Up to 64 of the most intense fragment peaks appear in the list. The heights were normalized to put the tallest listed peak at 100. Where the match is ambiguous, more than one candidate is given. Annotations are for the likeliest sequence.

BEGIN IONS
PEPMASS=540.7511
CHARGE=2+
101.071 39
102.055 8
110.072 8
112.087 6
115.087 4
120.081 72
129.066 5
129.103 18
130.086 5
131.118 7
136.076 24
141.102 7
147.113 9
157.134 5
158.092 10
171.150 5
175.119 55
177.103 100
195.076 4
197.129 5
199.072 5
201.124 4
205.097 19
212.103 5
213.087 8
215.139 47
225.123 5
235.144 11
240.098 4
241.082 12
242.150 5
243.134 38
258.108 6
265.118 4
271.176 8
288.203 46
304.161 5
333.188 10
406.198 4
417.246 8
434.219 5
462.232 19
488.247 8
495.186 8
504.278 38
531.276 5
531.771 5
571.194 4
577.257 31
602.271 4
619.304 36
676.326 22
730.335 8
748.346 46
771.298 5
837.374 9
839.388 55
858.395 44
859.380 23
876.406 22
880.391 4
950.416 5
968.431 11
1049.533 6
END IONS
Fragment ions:
101.071	Q immonium
102.055	E immonium
112.087	R-NH3 immonium
120.081	F immonium
158.092	y(1)-NH3
175.119	y(1)
177.103	a(2)
205.097	b(2)
215.139	int EI-CO
225.123	int EI-H2O
240.098	int QE-H2O
243.134	int EI
258.108	int QE
271.176	y(2)-NH3
288.203	y(2)
417.246	y(3)
504.278	y(4)
619.304	y(5)
730.335	y(6)-H2O
748.346	y(6)
858.395	y(7)-H2O
859.380	y(7)-NH3
876.406	y(7)
Possible sequences:
- GFQEDSEIR - 0.99
Modified residues: none
Formula: C45H69N13O18
Intensity explained: 64%
Stretches of unproven order: G1-F2

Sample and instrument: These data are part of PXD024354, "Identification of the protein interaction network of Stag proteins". This sample is of Homo sapiens origin. Sample conditions: strain: HCT116 RAD21-mAID-mClover OsTIR1; material: chromatin-bound protein immunoprecipitate. Cleavage enzyme: trypsin. Instrument used: Q Exactive. Fragment peaks have been charge-reduced to 1+ wherever their charge could be determined.